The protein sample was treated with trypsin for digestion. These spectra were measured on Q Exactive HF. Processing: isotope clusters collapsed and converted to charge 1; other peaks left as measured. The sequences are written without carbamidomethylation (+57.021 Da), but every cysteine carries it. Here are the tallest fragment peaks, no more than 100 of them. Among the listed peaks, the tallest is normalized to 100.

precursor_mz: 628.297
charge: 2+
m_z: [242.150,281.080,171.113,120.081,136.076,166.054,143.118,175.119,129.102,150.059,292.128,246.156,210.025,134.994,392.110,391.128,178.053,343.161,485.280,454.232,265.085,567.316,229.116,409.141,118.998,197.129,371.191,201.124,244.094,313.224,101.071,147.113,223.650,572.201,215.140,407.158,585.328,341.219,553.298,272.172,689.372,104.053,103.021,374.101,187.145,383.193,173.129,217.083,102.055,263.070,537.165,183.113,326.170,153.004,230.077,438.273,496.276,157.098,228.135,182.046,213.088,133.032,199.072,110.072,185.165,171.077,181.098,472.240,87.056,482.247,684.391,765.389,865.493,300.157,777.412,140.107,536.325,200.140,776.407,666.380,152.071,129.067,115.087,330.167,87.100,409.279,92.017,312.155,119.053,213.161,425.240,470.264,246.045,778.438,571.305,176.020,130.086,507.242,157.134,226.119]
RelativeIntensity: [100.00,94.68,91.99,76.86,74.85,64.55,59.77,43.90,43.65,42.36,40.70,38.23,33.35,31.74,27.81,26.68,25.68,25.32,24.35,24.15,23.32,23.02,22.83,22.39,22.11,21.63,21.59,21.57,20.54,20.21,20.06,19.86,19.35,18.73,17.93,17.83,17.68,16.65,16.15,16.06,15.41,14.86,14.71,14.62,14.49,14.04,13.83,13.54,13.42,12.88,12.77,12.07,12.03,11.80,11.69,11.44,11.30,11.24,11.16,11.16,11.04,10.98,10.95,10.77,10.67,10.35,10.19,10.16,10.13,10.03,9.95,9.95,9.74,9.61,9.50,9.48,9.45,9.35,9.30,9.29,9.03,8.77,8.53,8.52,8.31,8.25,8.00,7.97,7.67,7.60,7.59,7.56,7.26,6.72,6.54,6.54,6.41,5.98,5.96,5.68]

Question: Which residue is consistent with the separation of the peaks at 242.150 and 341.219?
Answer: The gap equals 99.069 and corresponds to valine (V), which has a residue mass of 99.068.

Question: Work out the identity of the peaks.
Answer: 166.054 (y1+) | 281.080 (y2+) | 409.141 (y3+) | 572.201 (y4+) | 171.113 (b2+) | 242.150 (b3+) | 341.219 (b4+) | 470.264 (b5+) | 571.305 (b6+) | 684.391 (b7+) | 217.083 (y2-CH4SO+) | 263.070 (y2-H2O+) | 391.128 (y3-H2O+) | 392.110 (y3-NH3+) | 553.298 (b6-H2O+) | 666.380 (b7-H2O+) | 143.118 (a2+) | 313.224 (a4+) | 300.157 (int AVE) | 312.155 (int VET-H2O) | 330.167 (int VET) | 371.191 (int AAVE) | 407.158 (int YQD) | 507.242 (int ETLY) | 101.071 (immonium Q) | 102.055 (immonium E) | 104.053 (immonium M) | 136.076 (immonium Y)

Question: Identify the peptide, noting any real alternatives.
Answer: VAAVETLYQDM[Oxidation] 99%

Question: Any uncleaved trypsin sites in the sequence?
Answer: No site was missed.